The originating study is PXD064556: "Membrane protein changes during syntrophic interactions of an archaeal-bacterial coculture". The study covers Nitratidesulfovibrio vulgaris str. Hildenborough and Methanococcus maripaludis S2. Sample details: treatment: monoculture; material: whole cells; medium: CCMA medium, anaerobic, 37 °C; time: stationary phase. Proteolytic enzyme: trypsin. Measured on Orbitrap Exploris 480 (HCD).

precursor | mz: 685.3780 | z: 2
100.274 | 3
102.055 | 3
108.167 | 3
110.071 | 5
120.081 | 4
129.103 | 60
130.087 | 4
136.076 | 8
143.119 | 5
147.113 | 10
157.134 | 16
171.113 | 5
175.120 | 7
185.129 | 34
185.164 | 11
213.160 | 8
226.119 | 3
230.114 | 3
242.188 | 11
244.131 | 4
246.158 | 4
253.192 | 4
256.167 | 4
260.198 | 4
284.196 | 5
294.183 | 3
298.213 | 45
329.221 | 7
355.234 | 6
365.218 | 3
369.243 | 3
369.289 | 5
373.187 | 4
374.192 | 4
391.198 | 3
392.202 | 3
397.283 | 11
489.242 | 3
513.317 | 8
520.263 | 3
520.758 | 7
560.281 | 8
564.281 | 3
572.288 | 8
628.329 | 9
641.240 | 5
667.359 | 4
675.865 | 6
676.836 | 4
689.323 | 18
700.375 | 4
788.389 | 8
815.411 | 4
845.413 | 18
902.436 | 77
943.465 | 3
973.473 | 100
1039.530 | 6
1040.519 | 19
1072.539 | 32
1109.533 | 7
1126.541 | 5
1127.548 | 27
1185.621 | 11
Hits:
#1 AILVAGGVEANEAR (confidence 0.99)
Modifications: none
Molecular formula: C58H100N18O20
Calculated monoisotopic mass: 1368.7361 Da
Precursor mass error: +3.9 ppm
Intensity explained: 59%
Precursor neutral mass: 1368.741 Da
Assignments: imm E (102.055), internal-VA-28 (143.119), a2 (157.134), internal-VA (171.113), y1 (175.120), b2 (185.129), internal-LV-28 (185.164), internal-LV (213.160), y2 (246.158), internal-LVA (284.196), b3 (298.213), a4 (369.289), b4 (397.283), y4 (489.242), y5 (560.281), y6 (689.323), y7 (788.389), y8 (845.413), y9 (902.436), y10 (973.473), y11 (1072.539), y12 (1185.621)